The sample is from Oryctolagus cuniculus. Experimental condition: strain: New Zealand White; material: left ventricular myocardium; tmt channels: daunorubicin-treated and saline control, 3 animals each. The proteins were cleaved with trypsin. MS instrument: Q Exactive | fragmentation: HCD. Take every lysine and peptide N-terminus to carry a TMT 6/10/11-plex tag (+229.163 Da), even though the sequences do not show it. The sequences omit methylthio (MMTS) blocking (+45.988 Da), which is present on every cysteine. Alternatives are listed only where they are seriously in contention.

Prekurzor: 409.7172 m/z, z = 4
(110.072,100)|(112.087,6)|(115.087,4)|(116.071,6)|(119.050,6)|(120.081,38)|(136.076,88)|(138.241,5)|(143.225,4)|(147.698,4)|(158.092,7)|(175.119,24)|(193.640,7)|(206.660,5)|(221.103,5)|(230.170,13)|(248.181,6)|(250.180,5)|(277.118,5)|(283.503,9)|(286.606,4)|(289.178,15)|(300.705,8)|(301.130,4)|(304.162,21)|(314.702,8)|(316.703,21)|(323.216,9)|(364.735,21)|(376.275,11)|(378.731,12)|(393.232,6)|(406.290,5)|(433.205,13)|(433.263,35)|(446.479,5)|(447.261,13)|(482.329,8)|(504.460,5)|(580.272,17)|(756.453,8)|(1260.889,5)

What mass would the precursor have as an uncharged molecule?
First m/z − 1.00728, then × 4: 1634.840 Da.

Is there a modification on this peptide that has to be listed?
No reportable modification.

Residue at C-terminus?
Arginine, written R.

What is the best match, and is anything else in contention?
RIEQHYFEER, almost certain

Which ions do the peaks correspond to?
| m/z | ion |
|---|---|
| 175.119 | y1 |
| 304.162 | y2 |
| 433.205 | y3 |
| 580.272 | y4 |
| 193.640 | b1++ |
| 250.180 | b2++ |
| 314.702 | b3++ |
| 756.453 | b4 |
| 378.731 | b4++ |
| 447.261 | b5++ |
| 158.092 | y1-NH3 |
| 482.329 | b2-NH3 |
| 277.118 | int(FE) |
| 301.130 | int(HY) |
| 110.072 | immonium H |
| 112.087 | immonium R-NH3 |
| 120.081 | immonium F |
| 136.076 | immonium Y |
| 230.170 | whole tag |

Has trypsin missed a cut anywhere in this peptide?
1 in total, after R1.

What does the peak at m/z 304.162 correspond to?
At m/z 304.162: y2, corresponding to the last 2 residues (ER), charge 1+.